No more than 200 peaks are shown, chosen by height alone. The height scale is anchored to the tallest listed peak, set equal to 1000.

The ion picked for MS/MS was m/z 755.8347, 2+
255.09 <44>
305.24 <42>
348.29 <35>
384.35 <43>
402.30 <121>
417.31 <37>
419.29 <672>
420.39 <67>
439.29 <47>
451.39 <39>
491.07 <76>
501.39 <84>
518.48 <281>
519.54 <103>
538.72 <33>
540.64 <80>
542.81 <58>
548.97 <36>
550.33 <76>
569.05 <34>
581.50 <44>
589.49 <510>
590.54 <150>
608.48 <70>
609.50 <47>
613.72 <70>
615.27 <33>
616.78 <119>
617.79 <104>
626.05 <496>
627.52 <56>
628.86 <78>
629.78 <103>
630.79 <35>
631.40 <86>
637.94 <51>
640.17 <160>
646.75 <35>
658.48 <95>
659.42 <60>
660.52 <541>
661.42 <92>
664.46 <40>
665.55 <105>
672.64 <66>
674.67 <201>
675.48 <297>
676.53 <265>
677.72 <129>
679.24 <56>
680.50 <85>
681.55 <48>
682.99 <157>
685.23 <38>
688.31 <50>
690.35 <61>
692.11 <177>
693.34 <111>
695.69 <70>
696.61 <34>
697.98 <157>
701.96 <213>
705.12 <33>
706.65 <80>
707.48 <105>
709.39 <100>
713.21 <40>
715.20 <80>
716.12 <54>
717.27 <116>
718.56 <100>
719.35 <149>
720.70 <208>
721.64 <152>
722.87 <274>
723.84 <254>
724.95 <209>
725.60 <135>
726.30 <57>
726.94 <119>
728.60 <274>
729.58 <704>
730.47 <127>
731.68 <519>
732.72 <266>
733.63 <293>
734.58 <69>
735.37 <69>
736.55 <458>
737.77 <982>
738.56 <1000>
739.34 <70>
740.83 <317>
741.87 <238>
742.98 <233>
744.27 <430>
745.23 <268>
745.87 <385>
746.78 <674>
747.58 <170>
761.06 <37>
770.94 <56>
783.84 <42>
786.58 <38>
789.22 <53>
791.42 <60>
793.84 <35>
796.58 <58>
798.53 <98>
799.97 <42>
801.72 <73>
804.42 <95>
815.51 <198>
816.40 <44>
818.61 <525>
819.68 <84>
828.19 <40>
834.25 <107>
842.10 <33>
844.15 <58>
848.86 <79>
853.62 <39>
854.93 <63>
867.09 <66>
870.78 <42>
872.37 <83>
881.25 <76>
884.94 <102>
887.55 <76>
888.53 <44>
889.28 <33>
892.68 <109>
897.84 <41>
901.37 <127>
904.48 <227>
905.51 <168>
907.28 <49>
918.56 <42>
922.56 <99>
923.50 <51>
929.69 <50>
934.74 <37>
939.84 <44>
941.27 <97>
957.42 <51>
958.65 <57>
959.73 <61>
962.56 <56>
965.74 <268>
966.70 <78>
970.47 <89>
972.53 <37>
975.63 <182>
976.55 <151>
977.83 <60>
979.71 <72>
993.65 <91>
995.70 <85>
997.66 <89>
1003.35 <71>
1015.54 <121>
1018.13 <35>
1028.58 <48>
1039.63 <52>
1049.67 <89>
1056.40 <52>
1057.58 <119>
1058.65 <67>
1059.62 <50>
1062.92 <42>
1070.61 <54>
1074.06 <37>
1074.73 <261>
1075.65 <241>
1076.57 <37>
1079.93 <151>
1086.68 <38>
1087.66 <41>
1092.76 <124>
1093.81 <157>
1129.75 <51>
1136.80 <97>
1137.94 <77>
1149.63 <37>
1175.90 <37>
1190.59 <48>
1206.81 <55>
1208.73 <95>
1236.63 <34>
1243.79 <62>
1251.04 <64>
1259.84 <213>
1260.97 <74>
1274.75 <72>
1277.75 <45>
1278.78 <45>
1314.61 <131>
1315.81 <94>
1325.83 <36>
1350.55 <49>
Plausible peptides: {"EMNGNM(+15.99)SAAAVNASK": "confident"}
PTMs: oxidation on M6 | Calculated monoisotopic mass: 1509.6552 Da | Protein's organism: Selaginella moellendorffii | Order not shown by the fragments: E1-M2, N12-A13, S14-K15
Ion assignments: 402.30 y(4)-NH3, 419.29 y(4), 420.39 y(4) isotope, 501.39 y(5)-NH3, 518.48 y(5), 519.54 y(5) isotope, 540.64 y(11)++, 589.49 y(6), 590.54 y(6) isotope, 626.05 y(13)++, 660.52 y(7), 661.42 y(7) isotope, 693.34 b(6), 731.68 y(8), 732.72 y(8) isotope, 746.78 precursor-H2O++, 818.61 y(9), 819.68 y(9) isotope, 904.48 b(9)-H2O, 922.56 b(9), 923.50 b(9) isotope, 965.74 y(10), 966.70 y(10) isotope, 1136.80 y(12), 1137.94 y(12) isotope, 1277.75 b(13), 1278.78 b(13) isotope

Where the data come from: Organism(s): Selaginella moellendorffii. The sample: run type: fraction series; material: green tissue; extract: native protein extract, size exclusion chromatography; fraction: SEC fraction 26. Digested with trypsin. The instrument in this experiment was Orbitrap Fusion Lumos. Fragment m/z values are accurate only to about 0.5.